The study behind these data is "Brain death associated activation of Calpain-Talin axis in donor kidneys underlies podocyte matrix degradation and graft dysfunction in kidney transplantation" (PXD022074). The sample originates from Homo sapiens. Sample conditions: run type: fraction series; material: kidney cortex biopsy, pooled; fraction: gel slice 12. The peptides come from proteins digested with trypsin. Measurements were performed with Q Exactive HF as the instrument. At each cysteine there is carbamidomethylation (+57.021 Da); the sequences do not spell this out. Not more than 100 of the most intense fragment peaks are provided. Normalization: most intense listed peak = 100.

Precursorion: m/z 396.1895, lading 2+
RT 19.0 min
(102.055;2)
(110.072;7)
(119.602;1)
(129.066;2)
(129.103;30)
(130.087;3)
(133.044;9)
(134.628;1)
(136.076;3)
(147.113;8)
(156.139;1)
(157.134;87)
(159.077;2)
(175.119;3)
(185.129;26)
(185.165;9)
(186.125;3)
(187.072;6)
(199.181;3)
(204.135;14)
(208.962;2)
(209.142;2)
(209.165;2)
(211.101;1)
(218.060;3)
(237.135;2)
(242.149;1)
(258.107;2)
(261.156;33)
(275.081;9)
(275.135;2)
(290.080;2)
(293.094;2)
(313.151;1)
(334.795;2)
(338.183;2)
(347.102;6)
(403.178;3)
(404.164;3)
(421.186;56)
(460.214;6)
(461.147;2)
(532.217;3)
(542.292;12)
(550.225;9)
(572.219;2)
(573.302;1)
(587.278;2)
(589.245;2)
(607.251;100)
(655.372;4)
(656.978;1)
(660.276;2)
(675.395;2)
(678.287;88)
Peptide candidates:
* LAGECGGK (confidence 99%)
Modifications: only the fixed ones
Calculated monoisotopic mass: 790.3643 Da
Error: +0.1 ppm
Cleavages seen: 7 of 7
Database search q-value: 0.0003
Source protein: Delta-1-pyrroline-5-carboxylate dehydrogenase, mitochondrial (ALDH4A1, P30038)
Location: 311-318
Precursor neutral mass: 790.364 Da
Order not shown by the fragments: none
Explained peaks: 607.25 = y6, 678.29 = y7, 157.13 = a2, 421.19 = y4, 261.16 = y3, 129.10 = y1-H2O, 185.13 = b2, 204.14 = y2, 133.04 = immonium C(cam), 275.08 = internal CGG, 550.23 = y5, 147.11 = y1, 347.10 = internal GEC, 187.07 = internal GE, 186.13 = y2-H2O, 404.16 = y4-NH3, 532.22 = y5-H2O, 130.09 = y1-NH3, 403.18 = y4-H2O, 218.06 = internal CG, 129.07 = internal AG, 290.08 = internal EC, 159.08 = internal GE-CO, 660.28 = y7-H2O, 258.11 = internal AGE, 589.25 = y6-H2O, 102.06 = immonium E, 242.15 = b3